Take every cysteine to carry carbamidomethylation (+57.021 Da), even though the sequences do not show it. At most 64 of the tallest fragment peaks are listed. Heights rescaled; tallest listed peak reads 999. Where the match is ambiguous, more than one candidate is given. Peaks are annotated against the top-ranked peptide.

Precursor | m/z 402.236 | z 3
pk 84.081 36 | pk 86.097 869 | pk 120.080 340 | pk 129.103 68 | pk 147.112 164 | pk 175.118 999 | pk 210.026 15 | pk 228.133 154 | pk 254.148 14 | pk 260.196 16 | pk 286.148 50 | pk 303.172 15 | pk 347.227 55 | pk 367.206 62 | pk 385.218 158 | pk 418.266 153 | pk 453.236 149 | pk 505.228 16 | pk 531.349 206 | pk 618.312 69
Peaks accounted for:
m/z 84.081: imm K-17
m/z 86.097: imm L/I
m/z 120.080: imm F
m/z 129.103: y1-18
m/z 147.112: y1
m/z 260.196: y2
m/z 347.227: y3
m/z 418.266: y4
m/z 531.349: y5
Best match: AGEVGFIIASIK
ID confidence: 90%
Modifications: none
Chemical formula: C56H93N13O16
Calculated monoisotopic mass: 1203.6863 Da
Share of listed intensity explained: 53%
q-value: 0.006
Order not fixed by the main ion series: A1-I7

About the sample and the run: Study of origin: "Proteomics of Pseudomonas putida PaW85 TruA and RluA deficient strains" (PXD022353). Species of origin: Pseudomonas putida KT2440. Digested with trypsin. Instrument | LTQ Orbitrap XL.